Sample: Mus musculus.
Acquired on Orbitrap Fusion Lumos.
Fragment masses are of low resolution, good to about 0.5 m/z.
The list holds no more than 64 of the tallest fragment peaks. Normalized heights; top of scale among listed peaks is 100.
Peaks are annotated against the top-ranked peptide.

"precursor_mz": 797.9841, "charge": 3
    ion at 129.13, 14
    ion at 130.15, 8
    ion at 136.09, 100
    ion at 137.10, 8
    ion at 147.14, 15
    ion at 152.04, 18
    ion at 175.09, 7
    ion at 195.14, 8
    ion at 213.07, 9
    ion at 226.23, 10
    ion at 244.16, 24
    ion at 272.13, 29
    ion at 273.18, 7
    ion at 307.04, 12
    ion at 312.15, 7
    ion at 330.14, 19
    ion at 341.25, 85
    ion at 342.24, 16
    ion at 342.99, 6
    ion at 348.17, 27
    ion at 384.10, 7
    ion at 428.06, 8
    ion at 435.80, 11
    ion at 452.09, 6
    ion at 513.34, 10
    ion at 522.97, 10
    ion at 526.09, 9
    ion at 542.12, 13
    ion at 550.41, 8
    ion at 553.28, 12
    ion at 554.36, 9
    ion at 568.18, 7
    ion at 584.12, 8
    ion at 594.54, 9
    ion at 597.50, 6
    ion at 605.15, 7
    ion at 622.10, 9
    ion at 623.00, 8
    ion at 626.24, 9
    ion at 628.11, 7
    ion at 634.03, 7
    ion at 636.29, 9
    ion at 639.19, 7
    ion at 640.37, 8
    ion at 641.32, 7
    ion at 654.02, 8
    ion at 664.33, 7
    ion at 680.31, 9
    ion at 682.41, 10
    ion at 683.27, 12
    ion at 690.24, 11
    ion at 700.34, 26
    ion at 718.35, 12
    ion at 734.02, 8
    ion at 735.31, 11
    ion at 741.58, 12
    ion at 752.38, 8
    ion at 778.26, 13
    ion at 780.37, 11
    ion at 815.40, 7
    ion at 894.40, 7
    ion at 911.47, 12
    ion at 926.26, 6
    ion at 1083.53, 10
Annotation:
ion	m/z
y1	147.14
y2	244.16
y3	341.25
y5	553.28
y6	640.37
y8++	435.80
b6	626.24
b7	683.27
b8	780.37
b14++	718.35
y1-H2O	129.13
y2-H2O	226.23
b9-NH3	894.40
a8	752.38
b11++ or y11-H3PO4++	542.12
y14++ or y7	741.58
b9 or b18-H2O++	911.47
b11 or y11-H3PO4	1083.53
Peptide matches:
#1 TGSEHNGPMDGQS[+79.9663]GSETSPDPPK, 50%
#2 TGSEHNGPMDGQSGS[+79.9663]ETSPDPPK, 30%
#3 TGSEHNGPMDGQSGSETS[+79.9663]PDPPK, 10%
#4 TGSEHNGPMDGQSGSET[+79.9663]SPDPPK, 5%
Species: Mus musculus
Measured neutral mass: 2390.930 Da